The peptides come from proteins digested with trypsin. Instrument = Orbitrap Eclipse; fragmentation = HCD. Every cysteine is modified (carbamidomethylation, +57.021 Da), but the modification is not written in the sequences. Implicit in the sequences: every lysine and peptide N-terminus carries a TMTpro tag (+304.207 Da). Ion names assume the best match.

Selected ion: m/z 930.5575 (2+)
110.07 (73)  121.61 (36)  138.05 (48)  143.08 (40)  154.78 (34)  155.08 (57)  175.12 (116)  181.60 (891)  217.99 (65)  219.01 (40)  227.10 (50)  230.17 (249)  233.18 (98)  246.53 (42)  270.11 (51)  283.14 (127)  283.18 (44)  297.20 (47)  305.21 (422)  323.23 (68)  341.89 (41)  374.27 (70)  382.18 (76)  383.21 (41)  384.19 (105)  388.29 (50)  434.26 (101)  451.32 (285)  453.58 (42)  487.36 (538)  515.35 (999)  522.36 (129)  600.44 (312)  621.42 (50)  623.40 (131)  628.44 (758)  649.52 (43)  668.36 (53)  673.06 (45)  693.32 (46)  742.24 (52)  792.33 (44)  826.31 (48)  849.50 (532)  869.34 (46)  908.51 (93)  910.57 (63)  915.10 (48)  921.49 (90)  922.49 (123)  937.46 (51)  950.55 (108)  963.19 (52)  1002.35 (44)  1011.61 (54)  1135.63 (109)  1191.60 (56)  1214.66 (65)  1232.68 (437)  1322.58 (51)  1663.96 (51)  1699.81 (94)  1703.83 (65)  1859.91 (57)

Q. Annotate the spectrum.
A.
451.32,y1 +K
522.36,y2 +A
623.40,y3 +T
849.50,y5 +PE
950.55,y6 +T
1135.63,y8 +GQ
1232.68,y9 +P
515.35,b2 +PL
628.44,b3 +L
910.57,b6 +PGQ
1011.61,b7 +T
1214.66,y9-H2O
374.27,a1
487.36,a2
600.44,a3
155.08,PG internal
227.10,PE internal
283.14,PGQ internal
384.19,PGQT internal
305.21,whole tag

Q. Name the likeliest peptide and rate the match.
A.
1) PLLPGQTPETAK [almost certain, 99%]